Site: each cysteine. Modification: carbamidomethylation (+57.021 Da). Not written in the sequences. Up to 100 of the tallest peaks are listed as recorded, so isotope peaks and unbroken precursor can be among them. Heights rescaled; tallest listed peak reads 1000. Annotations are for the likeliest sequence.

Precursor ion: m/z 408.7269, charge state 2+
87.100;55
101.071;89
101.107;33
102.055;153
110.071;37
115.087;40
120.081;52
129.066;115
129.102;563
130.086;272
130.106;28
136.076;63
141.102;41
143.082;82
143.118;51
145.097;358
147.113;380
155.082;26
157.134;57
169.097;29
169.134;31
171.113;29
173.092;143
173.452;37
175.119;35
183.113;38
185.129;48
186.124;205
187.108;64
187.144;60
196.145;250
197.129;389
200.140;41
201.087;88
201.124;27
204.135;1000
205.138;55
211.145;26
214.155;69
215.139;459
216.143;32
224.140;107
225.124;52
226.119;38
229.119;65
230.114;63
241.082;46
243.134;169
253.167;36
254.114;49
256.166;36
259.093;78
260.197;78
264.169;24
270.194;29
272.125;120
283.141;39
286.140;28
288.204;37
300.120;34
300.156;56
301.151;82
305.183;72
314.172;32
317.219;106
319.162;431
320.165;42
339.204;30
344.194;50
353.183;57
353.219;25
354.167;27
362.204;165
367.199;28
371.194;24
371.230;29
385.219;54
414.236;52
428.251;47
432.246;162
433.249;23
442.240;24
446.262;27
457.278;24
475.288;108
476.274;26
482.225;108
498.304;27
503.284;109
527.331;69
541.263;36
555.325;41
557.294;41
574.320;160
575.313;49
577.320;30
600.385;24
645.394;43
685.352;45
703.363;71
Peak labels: immonium K 101.107, immonium E 102.055, y1-H2O 129.102, y1-NH3 130.086, y1-H2O isotope 130.106, y1 147.113, y2-H2O 186.124, y2-NH3 187.108, y2 204.135, y2 isotope 205.138, a2 215.139, a2 isotope 216.143, b2-H2O 225.124, b2 243.134, int. EAA-H2O 254.114, int. AAL 256.166, int. EAA 272.125, int. LDG 286.140, int. ALD 300.156, y3-H2O 301.151, b3 314.172, y3 319.162, y3 isotope 320.165, b4-H2O 367.199, int. AALD 371.194, y4-H2O 414.236, y4 432.246, y4 isotope 433.249, y5 503.284, y6-NH3 557.294, y6 574.320, y7-H2O 685.352, y7 703.363
Candidate: IEAALDGK, probability 0.99
Calculated monoisotopic mass: 815.4389 Da
Precursor error: +0.4 ppm
Matched intensity: 54%
Cleavages seen: 7 of 7
From protein: Peptidyl-prolyl cis-trans isomerase (slyD, D5RCP9)
Residues: 46-53
Residues whose order the peaks leave open: none

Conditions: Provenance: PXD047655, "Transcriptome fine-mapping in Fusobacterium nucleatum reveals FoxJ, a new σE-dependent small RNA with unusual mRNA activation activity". The sample derives from Fusobacterium nucleatum subsp. nucleatum ATCC 23726. The peptides come from proteins digested with trypsin. Fragmentation by HCD; spectra measured on Orbitrap Fusion.